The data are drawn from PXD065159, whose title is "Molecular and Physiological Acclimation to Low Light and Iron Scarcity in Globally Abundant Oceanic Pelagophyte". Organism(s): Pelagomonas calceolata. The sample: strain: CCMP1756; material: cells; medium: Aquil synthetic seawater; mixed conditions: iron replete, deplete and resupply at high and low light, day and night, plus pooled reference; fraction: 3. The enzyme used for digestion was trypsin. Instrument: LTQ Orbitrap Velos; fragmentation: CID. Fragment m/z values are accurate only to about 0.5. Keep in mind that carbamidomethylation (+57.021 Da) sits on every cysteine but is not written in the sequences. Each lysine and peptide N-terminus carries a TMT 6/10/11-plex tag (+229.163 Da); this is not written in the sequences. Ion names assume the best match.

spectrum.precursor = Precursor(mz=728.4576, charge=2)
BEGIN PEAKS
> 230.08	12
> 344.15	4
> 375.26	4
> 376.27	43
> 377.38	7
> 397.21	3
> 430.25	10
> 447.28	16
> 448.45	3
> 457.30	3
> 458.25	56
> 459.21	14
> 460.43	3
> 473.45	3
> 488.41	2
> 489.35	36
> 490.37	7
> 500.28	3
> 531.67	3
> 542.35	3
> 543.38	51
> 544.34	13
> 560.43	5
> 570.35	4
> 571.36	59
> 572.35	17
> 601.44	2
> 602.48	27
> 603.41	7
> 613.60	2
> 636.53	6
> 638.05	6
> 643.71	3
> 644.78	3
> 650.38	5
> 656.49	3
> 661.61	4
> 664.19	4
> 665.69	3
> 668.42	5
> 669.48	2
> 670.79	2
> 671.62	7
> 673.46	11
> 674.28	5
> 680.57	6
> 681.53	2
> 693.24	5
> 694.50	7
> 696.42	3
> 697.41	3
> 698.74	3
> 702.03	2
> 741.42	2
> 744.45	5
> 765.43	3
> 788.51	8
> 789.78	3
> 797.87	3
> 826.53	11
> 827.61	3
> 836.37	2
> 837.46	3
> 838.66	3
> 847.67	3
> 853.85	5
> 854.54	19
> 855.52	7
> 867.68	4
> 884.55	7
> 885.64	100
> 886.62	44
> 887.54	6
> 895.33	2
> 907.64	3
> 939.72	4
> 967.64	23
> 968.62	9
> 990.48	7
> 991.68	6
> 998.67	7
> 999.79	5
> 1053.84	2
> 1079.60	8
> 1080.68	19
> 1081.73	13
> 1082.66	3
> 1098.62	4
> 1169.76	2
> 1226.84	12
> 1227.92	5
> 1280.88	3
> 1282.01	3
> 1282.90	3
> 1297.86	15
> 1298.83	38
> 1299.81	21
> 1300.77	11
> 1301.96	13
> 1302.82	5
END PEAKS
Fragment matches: 885.64 y5, 571.36 b4, 458.25 b3, 543.38 a4, 886.62 y5 iso1, 376.27 y1, 489.35 y2, 602.48 y3, 967.64 b7, 1080.68 b8, 854.54 b6, 572.35 b4 iso1, 459.21 b3 iso1, 1081.73 b8 iso1, 826.53 a6, 430.25 a3, 968.62 b7 iso1, 788.51 y4, 490.37 y2 iso1, 998.67 y6, 377.38 y1 iso1, 855.52 b6 iso1, 603.41 y3 iso1, 650.38 b5-H2O, 668.42 b5, 999.79 y6 iso1, 837.46 b6-NH3, 1169.76 y8, 669.48 b5 iso1
Best match: GGNLPWLLK (0.99)
Explained intensity: 61% | Bonds covered: 7 of 8 | Source protein: Mannose-6-phosphate isomerase (PCAL00307_LOCUS18857, A0A7S4EC62) | Position in protein: 114-122 | Precursor neutral mass: 1454.901 Da | Residues whose order the peaks leave open: G2-N3